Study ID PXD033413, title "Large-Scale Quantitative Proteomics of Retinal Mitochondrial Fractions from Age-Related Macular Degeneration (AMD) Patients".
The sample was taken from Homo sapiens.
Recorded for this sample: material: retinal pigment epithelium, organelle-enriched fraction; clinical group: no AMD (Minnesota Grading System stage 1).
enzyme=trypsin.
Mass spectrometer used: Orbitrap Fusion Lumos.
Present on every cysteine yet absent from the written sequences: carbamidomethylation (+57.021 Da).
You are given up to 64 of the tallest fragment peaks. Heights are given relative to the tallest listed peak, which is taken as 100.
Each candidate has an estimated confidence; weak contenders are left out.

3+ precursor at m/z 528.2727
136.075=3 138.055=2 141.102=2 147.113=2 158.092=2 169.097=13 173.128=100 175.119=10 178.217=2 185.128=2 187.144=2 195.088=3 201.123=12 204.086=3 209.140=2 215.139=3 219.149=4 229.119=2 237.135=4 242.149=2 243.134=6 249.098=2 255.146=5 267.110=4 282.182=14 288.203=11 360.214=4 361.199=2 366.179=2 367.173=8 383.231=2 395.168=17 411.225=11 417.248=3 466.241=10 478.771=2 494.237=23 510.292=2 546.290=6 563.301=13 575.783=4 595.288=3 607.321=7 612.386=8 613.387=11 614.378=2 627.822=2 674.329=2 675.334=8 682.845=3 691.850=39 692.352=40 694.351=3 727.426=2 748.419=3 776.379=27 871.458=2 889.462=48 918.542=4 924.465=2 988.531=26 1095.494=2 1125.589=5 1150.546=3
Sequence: SLGAEHVITEEELR (99%)
PTMs: none
Molecular formula: C67H111N19O25
Precursor error: -2.3 ppm
Share of listed intensity explained: 70%
Cleavages seen: 11 of 13
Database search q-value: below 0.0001
Observed mass: 1581.796 Da
Order taken from the database: S1-L2, G3-A4
Assignments: y1-NH3 at 158.09, a2 at 173.13, y1 at 175.12, int(IT-CO) at 187.14, b2 at 201.12, int(HV-CO) at 209.14, int(IT) at 215.14, int(HV) at 237.14, int(LGA) at 242.15, int(EL) at 243.13, int(EH-H2O) at 249.10, int(EH) at 267.11, y2 at 288.20, int(EHV) at 366.18, int(GAEH) at 395.17, y3 at 417.25, y4 at 546.29, y9²⁺ at 563.30, b6 at 595.29, y10²⁺ at 627.82, y5 at 675.33, y12-H2O²⁺ at 682.85, y12²⁺ at 691.85, y12²⁺+i at 692.35, b7 at 694.35, y6 at 776.38, y7-H2O at 871.46, y7 at 889.46, y8 at 988.53, y9 at 1125.59